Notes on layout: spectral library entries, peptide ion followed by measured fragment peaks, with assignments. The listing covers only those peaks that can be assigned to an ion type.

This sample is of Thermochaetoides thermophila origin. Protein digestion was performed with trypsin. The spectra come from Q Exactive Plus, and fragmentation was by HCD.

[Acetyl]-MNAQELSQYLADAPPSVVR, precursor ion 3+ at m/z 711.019
136.075	352	imm Y
146.063	138	a1+
174.058	197	b1+
175.119	84	y1+
216.098	76	SQ internal
258.108	103	QE internal
288.101	354	b2+
327.699	198	y6++
359.137	217	b3+
487.197	91	b4+
557.340	275	y5+
616.238	282	b5+
637.366	108	y6-NH3+
654.393	999	y6+
725.430	661	y7+
729.323	99	b6+
840.456	427	y8+
911.493	547	y9+
1024.577	201	y10+
1187.640	99	y11+
Est. probability: 0.99

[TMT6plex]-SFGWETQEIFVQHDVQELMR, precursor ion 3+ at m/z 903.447
110.071	176	imm H
120.080	326	imm F
175.119	195	y1+
230.113	188	TQ internal
230.170	222	tag ion
258.108	154	QE internal
359.155	166	ETQ internal
419.242	134	y3+
514.253	259	y8++
521.291	216	b3+
569.276	131	y9-H2O++
569.771	136	y9-NH3++
676.343	194	y5+
707.370	506	b4+
775.412	530	y6+
836.413	999	b5+
890.439	669	y7+
937.461	506	b6+
1027.497	806	y8+
1065.520	292	b7+
1138.534	206	y9-NH3+
1155.554	592	y9+
1194.560	783	b8+
1254.624	389	y10+
1307.647	283	b9+
1401.692	393	y11+
1454.710	135	b10+
Est. probability: 0.99

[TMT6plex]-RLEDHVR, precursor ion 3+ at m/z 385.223
110.071	999	imm H
112.087	107	imm R-NH3
158.092	170	y1-NH3+
175.119	798	y1+
206.126	134	y3++
230.169	612	tag ion
274.186	195	y2+
314.701	203	b3++
372.215	956	b4++
379.549	133	p-NH3+++
411.245	485	y3+
440.743	250	b5++
482.328	134	b2-NH3+
526.273	143	y4+
726.397	142	b4-NH3+
743.423	133	b4+
768.401	102	y6+
Est. probability: 0.90

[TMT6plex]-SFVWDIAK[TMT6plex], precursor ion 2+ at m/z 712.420
230.169	762	tag ion
317.201	277	b1+
376.274	537	y1+
436.277	255	a2+
447.311	337	y2+
464.269	442	b2+
535.342	145	a3+
560.395	640	y3+
563.337	488	b3+
675.422	390	y4+
749.415	189	b4+
861.500	606	y5+
864.443	999	b5+
960.568	228	y6+
977.525	261	b6+
1048.560	209	b7+
1107.636	190	y7+
Est. probability: 0.99